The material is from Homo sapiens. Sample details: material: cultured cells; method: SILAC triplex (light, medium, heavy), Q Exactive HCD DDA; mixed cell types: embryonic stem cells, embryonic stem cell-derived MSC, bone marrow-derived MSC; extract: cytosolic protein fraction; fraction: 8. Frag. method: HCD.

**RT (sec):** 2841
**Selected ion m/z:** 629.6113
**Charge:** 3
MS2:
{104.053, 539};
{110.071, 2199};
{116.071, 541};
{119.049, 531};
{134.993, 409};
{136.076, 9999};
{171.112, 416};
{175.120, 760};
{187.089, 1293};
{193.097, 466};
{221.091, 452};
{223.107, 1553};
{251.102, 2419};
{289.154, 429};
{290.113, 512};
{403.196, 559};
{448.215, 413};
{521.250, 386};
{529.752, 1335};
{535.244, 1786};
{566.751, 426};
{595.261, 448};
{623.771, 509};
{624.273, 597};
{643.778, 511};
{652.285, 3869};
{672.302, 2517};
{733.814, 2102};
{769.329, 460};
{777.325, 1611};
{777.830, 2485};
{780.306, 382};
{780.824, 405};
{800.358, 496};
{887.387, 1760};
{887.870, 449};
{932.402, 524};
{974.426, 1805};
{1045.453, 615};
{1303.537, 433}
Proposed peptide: LGYSYGGGSASSQHSEGSR - very high
Modifications: none; Formula: C77H115N25O31; Theoretical neutral mass: 1885.8191 Da; Share of listed intensity explained: 83%; Backbone bonds with an ion: 15 of 18; Order not fixed by the main ion series: L1-G2, E16-S18
Marked peaks: y1 at 175.120 | y4 at 448.215 | y5 at 535.244 | y6 at 672.302 | y7 at 800.358 | y8 at 887.387 | y9 at 974.426 | y10 at 1045.453 | y11(2+) at 566.751 | y12(2+) at 595.261 | y13(2+) at 623.771 | y14 at 1303.537 | y14(2+) at 652.285 | y15(2+) at 733.814 | y16(2+) at 777.325 | b2 at 171.112 | y14-17(2+) at 643.778 | b4-18 at 403.196 | int GY-28 at 193.097 | int GY at 221.091 | int YS-28 at 223.107 | int YS at 251.102 | H immonium at 110.071 | Y immonium at 136.076 | y13(2+) iso1 at 624.273 | y16(2+) iso1 at 777.830